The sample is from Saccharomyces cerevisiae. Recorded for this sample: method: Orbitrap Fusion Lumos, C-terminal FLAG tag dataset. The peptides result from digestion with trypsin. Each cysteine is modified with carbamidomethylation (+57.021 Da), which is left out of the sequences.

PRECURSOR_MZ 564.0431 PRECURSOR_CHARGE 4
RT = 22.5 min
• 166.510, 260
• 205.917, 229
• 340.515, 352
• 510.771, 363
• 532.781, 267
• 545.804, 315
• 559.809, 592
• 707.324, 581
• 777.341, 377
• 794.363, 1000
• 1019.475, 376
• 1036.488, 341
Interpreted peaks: 707.324 -> y(7)+ | 794.363 -> y(8)+ +S | 1036.488 -> y(10)+ +EI | 340.515 -> b(9)+++ | 559.809 -> b(10)++ +V | 777.341 -> y(8)-NH3+ | 1019.475 -> y(10)-NH3+
Candidate peptides: {"KVFKPSQGM[Oxidation]VVEISNGNTSSK": "90%"}
PTMs: oxidation on M9
Explained intensity: 72%
Bonds covered: 5 of 20
Organism: Saccharomyces cerevisiae
Neutral mass: 2252.143 Da